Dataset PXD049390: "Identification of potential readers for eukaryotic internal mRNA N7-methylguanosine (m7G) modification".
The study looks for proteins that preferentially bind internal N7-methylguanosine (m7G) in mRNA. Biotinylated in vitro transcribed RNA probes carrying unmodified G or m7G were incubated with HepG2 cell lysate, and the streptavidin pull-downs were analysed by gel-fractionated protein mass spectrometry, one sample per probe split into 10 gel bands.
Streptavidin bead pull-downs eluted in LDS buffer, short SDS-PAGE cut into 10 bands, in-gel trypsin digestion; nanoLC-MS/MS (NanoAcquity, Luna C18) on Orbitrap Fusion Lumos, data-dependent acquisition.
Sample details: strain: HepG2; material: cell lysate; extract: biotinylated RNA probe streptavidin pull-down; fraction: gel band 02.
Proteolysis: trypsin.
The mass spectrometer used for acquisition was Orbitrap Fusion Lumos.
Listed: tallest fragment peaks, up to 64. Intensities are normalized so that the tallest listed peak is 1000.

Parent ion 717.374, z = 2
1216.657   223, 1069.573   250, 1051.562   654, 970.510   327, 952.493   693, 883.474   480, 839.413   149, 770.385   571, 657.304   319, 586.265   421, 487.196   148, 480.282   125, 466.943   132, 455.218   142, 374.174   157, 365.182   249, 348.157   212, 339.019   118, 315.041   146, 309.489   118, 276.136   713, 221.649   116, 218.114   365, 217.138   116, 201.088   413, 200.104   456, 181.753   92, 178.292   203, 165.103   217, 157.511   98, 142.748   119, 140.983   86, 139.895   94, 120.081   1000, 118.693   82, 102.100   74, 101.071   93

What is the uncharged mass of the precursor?
First m/z − 1.00728, then × 2: 1432.733 Da.

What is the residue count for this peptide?
It contains 13 residues.

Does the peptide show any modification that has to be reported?
Negative.

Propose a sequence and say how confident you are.
FSDHVALLSVFQA
Confidence: very high
Lower-ranked matches: nothing close

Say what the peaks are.
218.11  y2
365.18  y3
487.20  b4
586.27  b5
657.30  b6
770.39  b7
883.47  b8
970.51  b9
1069.57  b10
1216.66  b11
200.10  y2-H2O
201.09  y2-NH3
348.16  y3-NH3
952.49  b9-H2O
1051.56  b10-H2O
276.14  internal-FQ
101.07  imm. Q
120.08  imm. F

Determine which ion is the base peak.
Peak m/z 120.081 -> imm. F: the immonium ion of phenylalanine.

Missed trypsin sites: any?
There are none.

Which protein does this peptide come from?
ATP-dependent RNA helicase A (DHX9, Q08211), residues 912 to 924.